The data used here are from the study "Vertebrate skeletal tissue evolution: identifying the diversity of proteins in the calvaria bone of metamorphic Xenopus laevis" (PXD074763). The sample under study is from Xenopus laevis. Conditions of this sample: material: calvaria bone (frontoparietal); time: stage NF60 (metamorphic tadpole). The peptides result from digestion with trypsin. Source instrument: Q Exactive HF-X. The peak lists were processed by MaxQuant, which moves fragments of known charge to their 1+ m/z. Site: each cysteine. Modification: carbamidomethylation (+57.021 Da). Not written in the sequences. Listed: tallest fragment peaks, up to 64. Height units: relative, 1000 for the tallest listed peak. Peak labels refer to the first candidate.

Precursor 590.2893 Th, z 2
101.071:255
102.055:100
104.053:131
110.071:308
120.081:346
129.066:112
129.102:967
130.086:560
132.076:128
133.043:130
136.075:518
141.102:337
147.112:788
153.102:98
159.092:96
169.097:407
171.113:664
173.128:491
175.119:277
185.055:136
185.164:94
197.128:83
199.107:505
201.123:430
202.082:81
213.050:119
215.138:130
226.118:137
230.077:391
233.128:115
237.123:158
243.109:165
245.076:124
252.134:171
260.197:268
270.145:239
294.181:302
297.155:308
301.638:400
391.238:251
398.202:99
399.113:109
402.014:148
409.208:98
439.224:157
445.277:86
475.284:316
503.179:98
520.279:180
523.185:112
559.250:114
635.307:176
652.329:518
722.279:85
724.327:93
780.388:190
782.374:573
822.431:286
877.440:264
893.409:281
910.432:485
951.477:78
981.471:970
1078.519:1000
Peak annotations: y1 147.112, y2 260.197, y3 391.238, y4 520.279, y5 635.307, y6 782.374, y7 910.432, y8 981.471, y9 1078.519, b2 199.107, b3 270.145, b4 398.202, y1-H2O 129.102, y1-NH3 130.086, y7-NH3 893.409, b3-H2O 252.134, a2 171.113, int PA-CO 141.102, int PA 169.097, int DE 245.076, int PAQ 297.155, int FDEM 523.185, int PAQFD 559.250, Q immonium 101.071, E immonium 102.055, M immonium 104.053, F immonium 120.081
Proposed peptide: TPAQFDEMIK
Estimated confidence: secure, 99%
Runners-up: nothing close
Formula: C52H82N12O17S | Precursor mass error: -0.1 ppm | Share of listed intensity explained: 58% | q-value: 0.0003 | Precursor neutral mass: 1178.564 Da